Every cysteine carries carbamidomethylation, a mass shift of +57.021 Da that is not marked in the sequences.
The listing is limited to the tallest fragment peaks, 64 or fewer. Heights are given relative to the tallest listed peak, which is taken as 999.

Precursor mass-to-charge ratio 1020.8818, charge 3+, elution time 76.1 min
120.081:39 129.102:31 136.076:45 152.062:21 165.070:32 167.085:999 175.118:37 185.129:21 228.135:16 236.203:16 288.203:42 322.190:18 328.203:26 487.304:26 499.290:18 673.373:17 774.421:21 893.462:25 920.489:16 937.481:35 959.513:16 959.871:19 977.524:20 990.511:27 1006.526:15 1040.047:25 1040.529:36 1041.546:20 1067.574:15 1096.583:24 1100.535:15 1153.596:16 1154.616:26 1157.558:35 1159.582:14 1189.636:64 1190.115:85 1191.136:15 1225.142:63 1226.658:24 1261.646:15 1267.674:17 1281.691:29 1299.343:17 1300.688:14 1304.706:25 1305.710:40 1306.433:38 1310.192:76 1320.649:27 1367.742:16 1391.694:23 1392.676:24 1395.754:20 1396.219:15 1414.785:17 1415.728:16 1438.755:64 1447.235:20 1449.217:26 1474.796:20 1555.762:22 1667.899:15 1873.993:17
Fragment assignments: [(136.076, "imm Y"), (175.118, "y1"), (185.129, "b2"), (228.135, "int GLG"), (487.304, "y4"), (499.290, "b6"), (673.373, "y6"), (774.421, "y7"), (937.481, "y8"), (959.513, "y26³⁺"), (990.511, "y17²⁺"), (1040.047, "y18²⁺"), (1096.583, "y19²⁺"), (1100.535, "y9"), (1157.558, "y10"), (1189.636, "y20²⁺"), (1225.142, "y21²⁺"), (1281.691, "y22²⁺"), (1310.192, "y23²⁺"), (1320.649, "y11"), (1391.694, "y12"), (1438.755, "y26²⁺")]
Best candidate: IASGLGLAWIVGRVLYAYGYYTGEPSKR
Confidence: 99%
Modified residues: none; Formula: C144H218N36O38; From protein: Glutathione S-transferase 3, mitochondrial (MGST3, O14880); Species: Homo sapiens; Residues whose order the peaks leave open: I1-A2, S3-L5, G12-Y16, G23-E24, P25-K27

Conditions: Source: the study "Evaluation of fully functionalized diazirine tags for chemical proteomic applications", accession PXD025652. Species sampled: Homo sapiens. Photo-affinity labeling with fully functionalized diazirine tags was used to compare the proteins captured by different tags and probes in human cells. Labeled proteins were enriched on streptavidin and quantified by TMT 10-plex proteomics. Protease: trypsin. Instrument used: Orbitrap Fusion Lumos. Fragmentation used: HCD.